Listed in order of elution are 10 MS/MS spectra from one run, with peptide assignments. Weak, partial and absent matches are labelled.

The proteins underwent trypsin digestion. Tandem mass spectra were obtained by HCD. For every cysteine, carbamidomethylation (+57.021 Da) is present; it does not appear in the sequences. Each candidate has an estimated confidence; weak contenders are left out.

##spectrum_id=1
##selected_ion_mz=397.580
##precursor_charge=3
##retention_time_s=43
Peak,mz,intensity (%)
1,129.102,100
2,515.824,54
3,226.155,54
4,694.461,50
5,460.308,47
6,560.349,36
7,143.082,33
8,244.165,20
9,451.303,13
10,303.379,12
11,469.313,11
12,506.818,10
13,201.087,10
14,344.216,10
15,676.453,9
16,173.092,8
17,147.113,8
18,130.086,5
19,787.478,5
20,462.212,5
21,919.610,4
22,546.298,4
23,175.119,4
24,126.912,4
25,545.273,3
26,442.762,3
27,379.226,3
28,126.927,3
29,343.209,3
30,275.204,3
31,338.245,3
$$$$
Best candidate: AAEPKPKPKPK
ID confidence: very high, 99%
Formula: C55H95N15O14 | Explained intensity: 86% | Cleavages seen: 7 of 10 | Observed mass: 1189.718 Da
Identified fragments: 129.102 is y1-H2O; 130.086 is y1-NH3; 143.082 is b2; 147.113 is y1; 173.092 is internal AE-CO; 201.087 is internal AE; 226.155 is y2-H2O; 244.165 is y2; 451.303 is y4-H2O; 460.308 is y8^2; 469.313 is y4; 515.824 is y9-H2O^2; 560.349 is y10^2; 676.453 is internal PKPKPK; 694.461 is y6; 919.610 is y8

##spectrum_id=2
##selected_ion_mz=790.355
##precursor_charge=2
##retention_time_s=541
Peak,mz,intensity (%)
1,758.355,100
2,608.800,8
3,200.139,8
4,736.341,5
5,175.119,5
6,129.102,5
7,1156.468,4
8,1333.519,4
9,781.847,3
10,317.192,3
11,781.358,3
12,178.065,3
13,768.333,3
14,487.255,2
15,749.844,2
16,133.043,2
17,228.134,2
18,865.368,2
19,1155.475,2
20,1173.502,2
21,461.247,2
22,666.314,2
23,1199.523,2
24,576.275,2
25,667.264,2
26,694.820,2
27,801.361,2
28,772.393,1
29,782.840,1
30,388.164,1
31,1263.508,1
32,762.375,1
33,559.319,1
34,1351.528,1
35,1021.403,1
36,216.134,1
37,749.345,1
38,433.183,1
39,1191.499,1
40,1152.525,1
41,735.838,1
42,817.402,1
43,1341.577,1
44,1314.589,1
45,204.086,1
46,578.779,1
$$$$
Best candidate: TM[+15.9949]DNEREELEAAR
ID confidence: high, 95%
Formula: C61H102N20O27S | Explained intensity: 64% | Cleavages seen: 7 of 12 | Observed mass: 1578.695 Da
Identified fragments: 175.119 is y1; 317.192 is y3; 487.255 is y8^2; 559.319 is y5; 608.800 is y10^2; 666.314 is y11^2; 758.355 is parent-CH4SO^2; 781.847 is parent-NH3^2; 817.402 is y7; 1199.523 is b10-CH4SO; 1263.508 is b10; 1314.589 is y11-NH3

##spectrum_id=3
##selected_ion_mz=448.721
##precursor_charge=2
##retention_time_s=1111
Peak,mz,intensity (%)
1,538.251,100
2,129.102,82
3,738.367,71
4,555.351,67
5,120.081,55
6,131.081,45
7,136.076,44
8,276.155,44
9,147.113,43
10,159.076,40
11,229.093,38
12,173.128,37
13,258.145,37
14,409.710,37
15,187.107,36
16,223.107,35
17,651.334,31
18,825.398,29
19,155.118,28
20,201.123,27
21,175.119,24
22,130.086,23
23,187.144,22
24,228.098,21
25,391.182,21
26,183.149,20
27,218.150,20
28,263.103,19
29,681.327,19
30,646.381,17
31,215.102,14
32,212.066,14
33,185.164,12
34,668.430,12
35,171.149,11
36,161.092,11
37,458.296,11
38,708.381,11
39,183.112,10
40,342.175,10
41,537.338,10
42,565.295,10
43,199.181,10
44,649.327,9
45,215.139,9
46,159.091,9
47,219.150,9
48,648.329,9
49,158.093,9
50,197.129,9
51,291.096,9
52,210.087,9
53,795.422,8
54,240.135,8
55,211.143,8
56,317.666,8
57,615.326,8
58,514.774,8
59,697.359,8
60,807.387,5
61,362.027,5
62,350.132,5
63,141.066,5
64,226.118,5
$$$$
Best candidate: ASSIFDEK
ID confidence: very high, 99%
Formula: C39H61N9O15 | Explained intensity: 45% | Cleavages seen: 7 of 7 | Observed mass: 895.427 Da
Identified fragments: 120.081 is Imm-F; 129.102 is y1-H2O; 130.086 is y1-NH3; 131.081 is a2; 141.066 is b2-H2O; 147.113 is y1; 159.076 is b2; 228.098 is b3-H2O; 258.145 is y2-H2O; 276.155 is y2; 391.182 is y3; 538.251 is y4; 651.334 is y5; 738.367 is y6; 807.387 is y7-H2O; 825.398 is y7

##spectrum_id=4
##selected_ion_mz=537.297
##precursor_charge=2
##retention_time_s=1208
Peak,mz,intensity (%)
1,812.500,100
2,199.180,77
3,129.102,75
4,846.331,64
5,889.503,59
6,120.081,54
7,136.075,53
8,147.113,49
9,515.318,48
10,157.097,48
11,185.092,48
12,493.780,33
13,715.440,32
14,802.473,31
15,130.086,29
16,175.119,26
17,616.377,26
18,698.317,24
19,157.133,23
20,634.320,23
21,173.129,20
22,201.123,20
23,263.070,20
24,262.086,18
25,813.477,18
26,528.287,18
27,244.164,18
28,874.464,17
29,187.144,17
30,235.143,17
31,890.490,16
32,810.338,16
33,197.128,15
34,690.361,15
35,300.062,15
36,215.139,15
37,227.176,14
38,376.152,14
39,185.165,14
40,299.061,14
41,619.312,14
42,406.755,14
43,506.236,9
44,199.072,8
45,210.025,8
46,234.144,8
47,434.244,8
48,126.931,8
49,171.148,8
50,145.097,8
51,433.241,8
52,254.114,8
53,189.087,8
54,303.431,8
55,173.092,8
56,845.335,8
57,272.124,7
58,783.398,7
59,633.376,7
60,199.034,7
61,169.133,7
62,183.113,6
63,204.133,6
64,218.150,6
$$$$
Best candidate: SPSSSLPIASK
ID confidence: high, 95%
Formula: C46H80N12O17 | Explained intensity: 34% | Cleavages seen: 7 of 10 | Observed mass: 1072.579 Da
Identified fragments: 129.102 is y1-H2O; 130.086 is y1-NH3; 147.113 is y1; 157.097 is a2; 185.092 is b2; 234.144 is y2; 254.114 is b3-H2O; 272.124 is b3; 493.780 is y10^2; 515.318 is y5; 528.287 is parent-H2O^2; 715.440 is y7; 802.473 is y8; 889.503 is y9

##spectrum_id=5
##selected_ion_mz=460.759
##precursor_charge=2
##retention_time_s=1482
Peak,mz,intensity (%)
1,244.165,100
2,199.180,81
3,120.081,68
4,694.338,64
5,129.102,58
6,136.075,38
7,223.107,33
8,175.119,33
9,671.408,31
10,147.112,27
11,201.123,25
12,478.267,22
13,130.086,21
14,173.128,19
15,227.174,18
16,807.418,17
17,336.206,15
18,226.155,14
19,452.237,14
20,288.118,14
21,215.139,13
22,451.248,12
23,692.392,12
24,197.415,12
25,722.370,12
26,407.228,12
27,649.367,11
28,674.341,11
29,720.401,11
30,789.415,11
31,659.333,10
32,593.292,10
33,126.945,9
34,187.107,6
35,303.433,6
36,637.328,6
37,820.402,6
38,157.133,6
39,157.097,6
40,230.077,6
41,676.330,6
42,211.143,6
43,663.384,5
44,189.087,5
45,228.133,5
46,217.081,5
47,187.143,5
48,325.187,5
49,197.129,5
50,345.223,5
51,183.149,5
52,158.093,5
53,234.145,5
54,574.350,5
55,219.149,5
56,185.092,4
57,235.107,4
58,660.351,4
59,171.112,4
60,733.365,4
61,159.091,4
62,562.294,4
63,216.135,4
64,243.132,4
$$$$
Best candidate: LLTDAYPK
ID confidence: very high, 99%
Formula: C43H69N9O13 | Explained intensity: 55% | Cleavages seen: 7 of 7 | Observed mass: 919.503 Da
Identified fragments: 129.102 is y1-H2O; 130.086 is y1-NH3; 136.075 is Imm-Y; 147.112 is y1; 187.143 is internal LT-CO; 189.087 is internal TD-CO; 197.129 is internal LT-H2O; 199.180 is a2; 215.139 is internal LT; 217.081 is internal TD; 226.155 is y2-H2O; 227.174 is b2; 235.107 is internal AY; 244.165 is y2; 288.118 is internal TDA; 407.228 is y3; 478.267 is y4; 593.292 is y5; 659.333 is b6-H2O; 676.330 is y6-H2O; 694.338 is y6; 789.415 is y7-H2O; 807.418 is y7

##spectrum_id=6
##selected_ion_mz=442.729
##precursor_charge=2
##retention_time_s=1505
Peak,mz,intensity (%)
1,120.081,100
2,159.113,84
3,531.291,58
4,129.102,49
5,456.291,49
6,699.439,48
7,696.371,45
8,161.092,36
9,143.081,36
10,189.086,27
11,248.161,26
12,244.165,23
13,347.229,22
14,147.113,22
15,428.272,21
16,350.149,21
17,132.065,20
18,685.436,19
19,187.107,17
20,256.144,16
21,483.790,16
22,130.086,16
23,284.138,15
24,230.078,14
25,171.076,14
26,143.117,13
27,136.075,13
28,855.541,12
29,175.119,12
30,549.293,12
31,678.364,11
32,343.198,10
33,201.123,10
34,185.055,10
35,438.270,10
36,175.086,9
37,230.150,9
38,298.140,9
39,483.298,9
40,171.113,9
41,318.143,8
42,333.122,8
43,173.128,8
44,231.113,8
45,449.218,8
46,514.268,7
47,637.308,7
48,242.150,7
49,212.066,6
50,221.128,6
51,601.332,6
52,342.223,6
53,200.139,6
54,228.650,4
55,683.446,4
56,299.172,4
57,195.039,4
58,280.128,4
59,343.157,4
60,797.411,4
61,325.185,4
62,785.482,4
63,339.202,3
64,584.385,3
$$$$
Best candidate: STYWVTK
ID confidence: high, 85%
Alternatives: anything else - very low, 15%
Formula: C42H61N9O12 | Explained intensity: 27% | Cleavages seen: 5 of 6 | Observed mass: 883.443 Da
Identified fragments: 129.102 is y1-H2O; 130.086 is y1-NH3; 136.075 is Imm-Y; 147.113 is y1; 161.092 is a2; 171.076 is b2-H2O; 189.086 is b2; 230.150 is y2-H2O; 248.161 is y2; 347.229 is y3; 449.218 is internal YWV; 678.364 is y5-H2O; 696.371 is y5; 797.411 is y6

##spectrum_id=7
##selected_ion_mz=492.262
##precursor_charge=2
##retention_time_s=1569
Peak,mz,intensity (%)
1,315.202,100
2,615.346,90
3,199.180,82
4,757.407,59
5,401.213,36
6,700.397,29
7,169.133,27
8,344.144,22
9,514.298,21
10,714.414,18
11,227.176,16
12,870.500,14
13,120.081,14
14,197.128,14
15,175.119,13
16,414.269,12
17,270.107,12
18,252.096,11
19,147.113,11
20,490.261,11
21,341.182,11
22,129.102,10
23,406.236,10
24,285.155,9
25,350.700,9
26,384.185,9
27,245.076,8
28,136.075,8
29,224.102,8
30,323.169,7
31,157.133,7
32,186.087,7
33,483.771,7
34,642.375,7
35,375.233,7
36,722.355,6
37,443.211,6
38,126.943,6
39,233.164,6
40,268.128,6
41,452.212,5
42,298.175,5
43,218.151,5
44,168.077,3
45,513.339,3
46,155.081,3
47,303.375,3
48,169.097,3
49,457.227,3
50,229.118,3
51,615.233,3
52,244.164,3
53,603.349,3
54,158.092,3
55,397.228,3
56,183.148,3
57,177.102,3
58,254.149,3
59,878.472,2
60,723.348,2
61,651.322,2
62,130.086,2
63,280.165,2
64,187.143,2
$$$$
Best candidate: DGPVTIPER
ID confidence: very high, 98%
Formula: C42H70N12O15 | Explained intensity: 29% | Cleavages seen: 6 of 8 | Observed mass: 982.509 Da
Identified fragments: 158.092 is y1-NH3; 175.119 is y1; 252.096 is b3-H2O; 254.149 is internal GPV; 270.107 is b3; 280.165 is internal PVT-H2O; 298.175 is internal PVT; 384.185 is y3-NH3; 397.228 is y7-H2O^2; 401.213 is y3; 406.236 is y7^2; 452.212 is b5-H2O; 514.298 is y4; 615.346 is y5; 714.414 is y6
Probably co-isolated: IIDEVVPAK, 2+, precursor 492.29. Ions: 147.113 is y1; 218.151 is y2; 227.176 is b2; 315.202 is y3; 414.269 is y4; 513.339 is y5; 757.407 is y7

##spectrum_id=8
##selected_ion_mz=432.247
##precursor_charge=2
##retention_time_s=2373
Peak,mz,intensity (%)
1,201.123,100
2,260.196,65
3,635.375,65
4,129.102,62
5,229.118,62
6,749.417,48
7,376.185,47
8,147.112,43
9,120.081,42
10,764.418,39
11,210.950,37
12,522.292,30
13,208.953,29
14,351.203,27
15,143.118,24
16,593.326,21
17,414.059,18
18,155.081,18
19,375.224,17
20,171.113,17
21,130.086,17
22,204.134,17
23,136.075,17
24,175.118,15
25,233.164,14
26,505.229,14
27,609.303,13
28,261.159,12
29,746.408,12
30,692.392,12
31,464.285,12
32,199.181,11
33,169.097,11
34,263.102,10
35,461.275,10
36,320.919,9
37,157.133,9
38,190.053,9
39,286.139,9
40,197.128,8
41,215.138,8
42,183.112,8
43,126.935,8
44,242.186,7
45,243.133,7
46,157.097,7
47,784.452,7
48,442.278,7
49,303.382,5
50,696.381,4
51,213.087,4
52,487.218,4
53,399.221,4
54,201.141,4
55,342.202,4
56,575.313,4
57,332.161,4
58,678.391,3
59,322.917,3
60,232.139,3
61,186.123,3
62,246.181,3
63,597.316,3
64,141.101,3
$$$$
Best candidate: VEIFDIK
ID confidence: high, 95%
Formula: C41H66N8O12 | Explained intensity: 58% | Cleavages seen: 6 of 6 | Observed mass: 862.479 Da
Identified fragments: 120.081 is Imm-F; 129.102 is y1-H2O; 130.086 is y1-NH3; 147.112 is y1; 201.123 is a2; 215.138 is internal EI-CO; 229.118 is b2; 233.164 is internal IF-CO; 242.186 is y2-H2O; 243.133 is internal EI; 260.196 is y2; 261.159 is internal IF; 263.102 is internal FD; 342.202 is b3; 375.224 is y3; 376.185 is internal IFD; 505.229 is internal EIFD; 522.292 is y4; 635.375 is y5; 746.408 is y6-H2O; 764.418 is y6

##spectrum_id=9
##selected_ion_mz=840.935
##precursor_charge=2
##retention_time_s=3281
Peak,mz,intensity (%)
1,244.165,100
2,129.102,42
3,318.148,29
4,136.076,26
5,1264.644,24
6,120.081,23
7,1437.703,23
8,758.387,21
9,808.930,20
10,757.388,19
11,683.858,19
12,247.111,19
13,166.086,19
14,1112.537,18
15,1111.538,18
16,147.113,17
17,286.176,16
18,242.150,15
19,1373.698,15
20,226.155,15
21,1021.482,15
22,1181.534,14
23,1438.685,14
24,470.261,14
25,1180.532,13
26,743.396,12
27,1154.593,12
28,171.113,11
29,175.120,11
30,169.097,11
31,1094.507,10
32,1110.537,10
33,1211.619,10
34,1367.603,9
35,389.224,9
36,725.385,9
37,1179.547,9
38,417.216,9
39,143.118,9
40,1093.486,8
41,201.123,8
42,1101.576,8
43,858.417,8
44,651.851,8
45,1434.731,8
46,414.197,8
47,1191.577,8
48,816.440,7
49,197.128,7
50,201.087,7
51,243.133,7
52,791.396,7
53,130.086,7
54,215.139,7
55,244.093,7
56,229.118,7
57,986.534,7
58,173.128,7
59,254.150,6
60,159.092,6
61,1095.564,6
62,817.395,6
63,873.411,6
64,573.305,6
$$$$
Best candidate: VM[+15.9949]AVYDAVKDITDPK
ID confidence: high, 90%
Formula: C74H121N17O25S | Explained intensity: 45% | Cleavages seen: 9 of 14 | Observed mass: 1679.855 Da
Identified fragments: 129.102 is y1-H2O; 130.086 is y1-NH3; 136.076 is Imm-Y; 147.113 is y1; 226.155 is y2-H2O; 244.165 is y2; 247.111 is b2; 254.150 is b3-CH4SO; 318.148 is b3; 389.224 is a4; 417.216 is b4; 791.396 is y14^2; 808.930 is parent-CH4SO^2; 816.440 is y7; 986.534 is y9; 1101.576 is y10; 1264.644 is y11; 1373.698 is b13-CH4SO; 1434.731 is y13; 1437.703 is b13

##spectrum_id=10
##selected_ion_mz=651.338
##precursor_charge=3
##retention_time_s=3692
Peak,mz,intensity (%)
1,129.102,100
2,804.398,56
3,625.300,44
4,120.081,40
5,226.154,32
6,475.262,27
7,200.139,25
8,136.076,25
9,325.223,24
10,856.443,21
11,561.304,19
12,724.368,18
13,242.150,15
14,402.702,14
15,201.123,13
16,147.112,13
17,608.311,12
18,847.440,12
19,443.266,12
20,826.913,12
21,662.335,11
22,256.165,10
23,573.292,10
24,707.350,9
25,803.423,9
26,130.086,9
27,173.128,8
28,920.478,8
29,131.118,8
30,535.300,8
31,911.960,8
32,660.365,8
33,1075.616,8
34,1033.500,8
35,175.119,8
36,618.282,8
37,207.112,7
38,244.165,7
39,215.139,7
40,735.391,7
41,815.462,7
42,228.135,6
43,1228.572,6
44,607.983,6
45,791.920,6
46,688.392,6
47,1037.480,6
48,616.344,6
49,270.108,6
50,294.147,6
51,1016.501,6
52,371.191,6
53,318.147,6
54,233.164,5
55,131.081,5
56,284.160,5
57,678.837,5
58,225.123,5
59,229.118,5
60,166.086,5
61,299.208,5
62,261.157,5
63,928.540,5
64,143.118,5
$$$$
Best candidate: IQEKLQDFFDGKELNK
ID confidence: moderate, 70%
Alternatives: anything else - very low, 30%
Observed mass: 1950.992 Da
Identified fragments: 120.081 is Imm-F; 129.102 is y1-H2O; 130.086 is y1-NH3; 131.081 is y2^2; 147.112 is y1; 225.123 is b2-NH3; 242.150 is b2; 261.157 is y2; 371.191 is b3; 688.392 is y6; 803.423 is y7